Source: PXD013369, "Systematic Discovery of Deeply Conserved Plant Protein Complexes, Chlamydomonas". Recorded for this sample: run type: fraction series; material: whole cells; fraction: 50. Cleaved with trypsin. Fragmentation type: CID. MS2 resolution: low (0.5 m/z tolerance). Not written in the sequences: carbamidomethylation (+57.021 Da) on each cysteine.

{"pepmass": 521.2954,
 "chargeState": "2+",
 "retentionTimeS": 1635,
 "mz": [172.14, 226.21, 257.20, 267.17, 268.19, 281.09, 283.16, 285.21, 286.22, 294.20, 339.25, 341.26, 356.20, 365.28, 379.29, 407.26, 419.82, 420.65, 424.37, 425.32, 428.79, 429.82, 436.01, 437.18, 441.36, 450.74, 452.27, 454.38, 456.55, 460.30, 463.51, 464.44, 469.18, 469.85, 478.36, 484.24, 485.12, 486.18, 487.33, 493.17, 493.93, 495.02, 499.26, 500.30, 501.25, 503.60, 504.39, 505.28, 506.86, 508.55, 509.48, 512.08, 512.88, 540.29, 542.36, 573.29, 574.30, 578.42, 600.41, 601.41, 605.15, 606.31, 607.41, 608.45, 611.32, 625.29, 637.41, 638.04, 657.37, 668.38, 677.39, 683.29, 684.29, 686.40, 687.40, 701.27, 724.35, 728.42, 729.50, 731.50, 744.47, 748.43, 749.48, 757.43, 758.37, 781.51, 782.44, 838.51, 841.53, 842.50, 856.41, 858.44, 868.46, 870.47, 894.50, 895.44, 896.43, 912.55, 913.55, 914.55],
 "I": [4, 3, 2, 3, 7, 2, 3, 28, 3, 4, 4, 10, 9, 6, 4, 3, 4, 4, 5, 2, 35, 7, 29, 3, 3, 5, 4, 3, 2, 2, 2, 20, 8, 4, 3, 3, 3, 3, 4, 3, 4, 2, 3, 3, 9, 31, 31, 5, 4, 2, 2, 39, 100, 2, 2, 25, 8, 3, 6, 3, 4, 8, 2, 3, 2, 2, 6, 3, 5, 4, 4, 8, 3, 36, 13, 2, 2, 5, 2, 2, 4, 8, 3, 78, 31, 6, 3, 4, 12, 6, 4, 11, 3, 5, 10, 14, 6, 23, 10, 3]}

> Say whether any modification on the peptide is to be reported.
No, there is none to report.

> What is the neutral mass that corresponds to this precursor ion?
1040.576 Da, where the mass equals 2 times (m/z − 1.00728).

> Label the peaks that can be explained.
294.20 (y2); 365.28 (y3); 573.29 (y5); 686.40 (y6); 757.43 (y7); 870.47 (y8); 436.01 (y8 2+); 464.44 (y9 2+); 172.14 (b2); 285.21 (b3); 356.20 (b4); 469.18 (b5); 606.31 (b6); 677.39 (b7); 748.43 (b8); 895.44 (b9); 267.17 (b3-H2O); 268.19 (b3-NH3); 452.27 (b5-NH3); 257.20 (a3); 512.08 (precursor-H2O 2+); 574.30 (y5 isotope); 607.41 (b6 isotope); 687.40 (y6 isotope); 749.48 (b8 isotope); 758.37 (y7 isotope); 896.43 (b9 isotope)

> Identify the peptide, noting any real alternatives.
NGLALHAAFK
Confidence: 0.99